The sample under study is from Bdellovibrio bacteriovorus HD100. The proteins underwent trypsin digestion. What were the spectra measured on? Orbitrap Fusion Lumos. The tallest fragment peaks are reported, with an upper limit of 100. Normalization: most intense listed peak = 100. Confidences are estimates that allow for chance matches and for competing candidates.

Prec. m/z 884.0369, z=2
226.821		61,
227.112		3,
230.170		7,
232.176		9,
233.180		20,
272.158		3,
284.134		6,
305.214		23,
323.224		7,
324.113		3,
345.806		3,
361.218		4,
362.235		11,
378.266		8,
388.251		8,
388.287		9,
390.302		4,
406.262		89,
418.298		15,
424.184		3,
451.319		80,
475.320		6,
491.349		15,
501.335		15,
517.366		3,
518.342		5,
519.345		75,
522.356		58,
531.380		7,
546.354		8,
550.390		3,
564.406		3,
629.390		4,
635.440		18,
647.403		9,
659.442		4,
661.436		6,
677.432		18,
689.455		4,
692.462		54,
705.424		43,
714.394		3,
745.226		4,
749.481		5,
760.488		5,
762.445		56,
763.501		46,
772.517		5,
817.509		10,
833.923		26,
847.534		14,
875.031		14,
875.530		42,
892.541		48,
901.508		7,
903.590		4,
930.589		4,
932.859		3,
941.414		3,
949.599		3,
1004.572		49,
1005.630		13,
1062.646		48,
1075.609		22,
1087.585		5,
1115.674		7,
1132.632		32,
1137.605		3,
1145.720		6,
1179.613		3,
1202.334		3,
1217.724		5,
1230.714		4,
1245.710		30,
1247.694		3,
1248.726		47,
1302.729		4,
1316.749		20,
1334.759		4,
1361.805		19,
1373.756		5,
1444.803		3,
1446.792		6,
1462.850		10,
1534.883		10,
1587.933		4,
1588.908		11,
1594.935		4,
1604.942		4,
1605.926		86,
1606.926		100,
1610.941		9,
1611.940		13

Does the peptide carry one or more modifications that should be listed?
Yes, it carries a TMTpro tag on the N-terminus and a TMTpro tag on K11.

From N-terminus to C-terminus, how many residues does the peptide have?
11 residues long.

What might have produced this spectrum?
1) [TMTpro]-TIWGIEAGLAK[TMTpro] [99%]

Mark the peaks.
406.262 is b(1) | 451.319 is y(1) | 519.345 is b(2) | 522.356 is y(2) | 762.445 is b(4) | 692.462 is y(4) | 1004.572 is b(6) | 892.541 is y(6) | 1062.646 is y(8) | 1248.726 is y(9) | 763.501 is y(5) | 705.424 is b(3) | 875.530 is b(5) | 1132.632 is b(8) | 1245.710 is b(9) | 305.214 is whole tag | 1075.609 is b(7) | 1316.749 is b(10) | 1361.805 is y(10) | 677.432 is a(3) | 635.440 is y(3) | 491.349 is a(2) | 501.335 is b(2)-H2O | 847.534 is a(5) | 875.031 is precursor-H2O(2+) | 1005.630 is y(7) | 378.266 is a(1) | 1217.724 is a(9) | 1230.714 is y(9)-H2O